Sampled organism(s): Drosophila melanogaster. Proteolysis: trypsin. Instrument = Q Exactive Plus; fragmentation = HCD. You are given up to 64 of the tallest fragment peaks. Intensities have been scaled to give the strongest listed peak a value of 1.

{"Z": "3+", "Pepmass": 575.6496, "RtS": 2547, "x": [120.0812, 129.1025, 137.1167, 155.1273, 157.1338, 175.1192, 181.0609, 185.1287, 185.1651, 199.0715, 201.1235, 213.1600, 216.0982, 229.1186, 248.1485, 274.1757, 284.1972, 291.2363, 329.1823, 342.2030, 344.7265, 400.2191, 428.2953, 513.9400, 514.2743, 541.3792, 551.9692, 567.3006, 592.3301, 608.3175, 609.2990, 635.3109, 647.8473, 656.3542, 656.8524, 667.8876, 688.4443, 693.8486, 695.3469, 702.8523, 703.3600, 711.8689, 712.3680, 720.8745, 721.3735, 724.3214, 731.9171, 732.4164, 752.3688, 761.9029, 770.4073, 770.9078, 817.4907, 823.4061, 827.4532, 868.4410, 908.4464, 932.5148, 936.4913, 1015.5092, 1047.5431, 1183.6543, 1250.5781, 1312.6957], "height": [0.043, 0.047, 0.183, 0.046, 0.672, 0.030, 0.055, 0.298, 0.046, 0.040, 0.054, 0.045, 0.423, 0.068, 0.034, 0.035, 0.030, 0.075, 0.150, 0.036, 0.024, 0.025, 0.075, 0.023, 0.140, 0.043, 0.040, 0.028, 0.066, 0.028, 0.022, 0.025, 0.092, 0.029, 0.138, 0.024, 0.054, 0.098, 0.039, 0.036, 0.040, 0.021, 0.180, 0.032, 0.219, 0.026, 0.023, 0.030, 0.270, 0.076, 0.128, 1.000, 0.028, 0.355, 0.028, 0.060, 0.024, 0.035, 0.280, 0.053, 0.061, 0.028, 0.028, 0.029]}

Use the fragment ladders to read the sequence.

Precursor m/z 575.6496 at 3+ works out to 1723.927 Da neutral mass.

y ladder from the C-terminus, baseline water + proton = 19.018:
y1 155.1273: +136.1095 = K(+8.01)
y2 291.2363: +136.1090 = K(+8.01)
y3 428.2953: +137.0590 = H
y4 541.3792: +113.0839 = L/I
y5 688.4443: +147.0651 = F
y6 817.4907: +129.0464 = E
y7 932.5148: +115.0241 = D
y8 1047.5431: +115.0283 = D
y9 1183.6543: +136.1112 = K(+8.01)
y10 1312.6957: +129.0414 = E
Delta mass, final y ion to intact peptide (MH+): 412.24 = an unresolved gap

Starting from a proton (1.007), the b series reads from the N-terminus:
b2 185.1287: +184.1214 = a gap, perhaps A + L/I
b3 284.1972: +99.0685 = V
b? 908.4464: +624.2492 = an unresolved gap

Joining the ladders at b 284.1972 and y 1312.6957: 129.05 = E

The steps fix [184.1214]VEEK(+8)DDEFLHK(+8)K(+8), where a mass stands for residues that they leave open. Each L may be isoleucine.

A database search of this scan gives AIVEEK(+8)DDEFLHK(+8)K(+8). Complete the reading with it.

184.1214: AI, 184.121 by calculation
The peptide's calculated mass is 1723.921 Da.

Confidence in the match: almost certain, 99%
Assigned peaks: y1+ = 155.1273, y2+ = 291.2363, y3+ = 428.2953, y4+ = 541.3792, y5+ = 688.4443, y5++ = 344.7265, y6+ = 817.4907, y7+ = 932.5148, y8+ = 1047.5431, y9+ = 1183.6543, y9++ = 592.3301, y10+ = 1312.6957, y10++ = 656.8524, y11++ = 721.3735, y12++ = 770.9078, y12+++ = 514.2743, y13++ = 827.4532, y13+++ = 551.9692, b2+ = 185.1287, b3+ = 284.1972, b8+ = 908.4464, y1-H2O+ = 137.1167, y10-H2O++ = 647.8473, y11-H2O++ = 712.3680, y12-H2O++ = 761.9029, a2+ = 157.1338, int IV-CO = 185.1651, int VE-CO = 201.1235, int IV = 213.1600, int VE = 229.1186, int HK(+8) = 274.1757, int IVE = 342.2030, Imm-F = 120.0812